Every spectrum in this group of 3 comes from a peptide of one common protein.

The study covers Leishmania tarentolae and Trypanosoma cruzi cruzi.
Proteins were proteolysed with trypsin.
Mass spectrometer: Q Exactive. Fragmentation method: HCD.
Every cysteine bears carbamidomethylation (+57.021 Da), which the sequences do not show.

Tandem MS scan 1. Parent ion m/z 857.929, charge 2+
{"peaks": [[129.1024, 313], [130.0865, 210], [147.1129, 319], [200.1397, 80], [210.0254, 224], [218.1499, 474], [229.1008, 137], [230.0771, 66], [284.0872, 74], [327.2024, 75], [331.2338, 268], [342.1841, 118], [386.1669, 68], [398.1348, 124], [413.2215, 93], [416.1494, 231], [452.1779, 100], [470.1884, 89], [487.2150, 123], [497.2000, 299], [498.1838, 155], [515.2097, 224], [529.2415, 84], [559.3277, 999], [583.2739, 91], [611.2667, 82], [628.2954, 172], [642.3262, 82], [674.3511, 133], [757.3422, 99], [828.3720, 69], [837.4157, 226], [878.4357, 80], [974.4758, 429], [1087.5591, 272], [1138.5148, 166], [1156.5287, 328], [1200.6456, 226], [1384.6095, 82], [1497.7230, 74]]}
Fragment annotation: 147.1129 is y1+, 218.1499 is y2+, 331.2338 is y3+, 559.3277 is y5+, 674.3511 is y6+, 837.4157 is y7+, 974.4758 is y8+, 1087.5591 is y9+, 1200.6456 is y10+, 515.2097 is b5+, 628.2954 is b6+, 878.4357 is b8+, 1156.5287 is b10+, 1384.6095 is b12+, 129.1024 is y1-H2O+, 130.0865 is y1-NH3+, 200.1397 is y2-H2O+, 284.0872 is b3-H2O+, 398.1348 is b4-H2O+, 497.2000 is b5-H2O+, 498.1838 is b5-NH3+, 611.2667 is b6-NH3+, 1138.5148 is b10-H2O+, 487.2150 is a5+, 229.1008 is int. PM, 230.0771 is int. DN, 327.2024 is int. NVL, 342.1841 is int. PML, 386.1669 is int. GDNV, 413.2215 is int. PMLA, 529.2415 is int. IHYD
Proposed peptide: EGDNVLIHYDPMLAK - 99%

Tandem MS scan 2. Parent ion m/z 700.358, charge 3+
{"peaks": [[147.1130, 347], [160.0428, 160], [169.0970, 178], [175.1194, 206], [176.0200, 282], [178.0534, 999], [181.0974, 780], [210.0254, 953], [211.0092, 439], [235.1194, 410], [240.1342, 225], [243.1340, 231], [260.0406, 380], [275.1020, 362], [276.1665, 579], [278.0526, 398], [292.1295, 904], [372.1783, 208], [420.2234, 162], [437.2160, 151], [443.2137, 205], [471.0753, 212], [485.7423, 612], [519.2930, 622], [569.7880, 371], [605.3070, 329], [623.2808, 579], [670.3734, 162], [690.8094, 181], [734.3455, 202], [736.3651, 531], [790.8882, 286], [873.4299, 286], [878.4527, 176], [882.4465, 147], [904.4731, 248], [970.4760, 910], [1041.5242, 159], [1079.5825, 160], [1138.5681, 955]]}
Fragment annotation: 175.1194 is y1+, 276.1665 is y2+, 623.2808 is y5+, 736.3651 is y6+, 873.4299 is y7+, 437.2160 is y7++, 970.4760 is y8+, 485.7423 is y8++, 1041.5242 is y9+, 1138.5681 is y10+, 569.7880 is y10++, 605.3070 is y11++, 734.3455 is y13++, 790.8882 is y14++, 904.4731 is y16++, 292.1295 is b2+, 420.2234 is b3+, 519.2930 is b4+, 275.1020 is b2-NH3+, 169.0970 is int. AP, 235.1194 is int. PH, 240.1342 is int. APA, 243.1340 is int. LE, 372.1783 is int. LEE, 443.2137 is int. LEEA
Proposed peptide: YQKVLEEAPAPHLSMETR - 99%

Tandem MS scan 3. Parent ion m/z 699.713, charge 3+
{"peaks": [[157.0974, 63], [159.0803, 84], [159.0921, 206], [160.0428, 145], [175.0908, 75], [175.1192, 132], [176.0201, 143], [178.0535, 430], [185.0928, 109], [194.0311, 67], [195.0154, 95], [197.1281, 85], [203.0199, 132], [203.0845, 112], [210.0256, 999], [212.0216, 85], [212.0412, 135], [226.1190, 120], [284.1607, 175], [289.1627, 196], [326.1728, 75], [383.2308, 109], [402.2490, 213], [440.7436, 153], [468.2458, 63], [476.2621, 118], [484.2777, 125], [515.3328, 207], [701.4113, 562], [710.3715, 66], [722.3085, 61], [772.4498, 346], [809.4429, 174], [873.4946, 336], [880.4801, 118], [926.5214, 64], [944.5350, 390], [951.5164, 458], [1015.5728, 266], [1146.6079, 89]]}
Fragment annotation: 175.1192 is y1+, 289.1627 is y2+, 402.2490 is y3+, 515.3328 is y4+, 701.4113 is y5+, 772.4498 is y6+, 873.4946 is y7+, 944.5350 is y8+, 1015.5728 is y9+, 1146.6079 is y10+, 185.0928 is b2+, 284.1607 is b3+, 383.2308 is b4+, 484.2777 is b5+, 710.3715 is b7+, 809.4429 is b8+, 880.4801 is b9+, 951.5164 is b10+, 926.5214 is y8-H2O+, 157.0974 is a2+, 175.0908 is int. AM-CO, 197.1281 is int. PV, 203.0845 is int. AM, 326.1728 is int. PEV, 468.2458 is int. PEVAA, 159.0921 is W immonium
Proposed peptide: SPVVTPEVAAMAATAWLLNR - 99%

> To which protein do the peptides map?
Methylcrotonoyl-coa carboxylase biotinylated subunitprotein-like protein (LtaPh_3136200, A0A640KPA4, Leishmania tarentolae).

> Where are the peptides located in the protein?
YQKVLEEAPAPHLSMETR (291-308), EGDNVLIHYDPMLAK (441-455), SPVVTPEVAAMAATAWLLNR (518-537).

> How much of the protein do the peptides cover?
The sequence coverage is 53 of 732 residues, equal to 7%.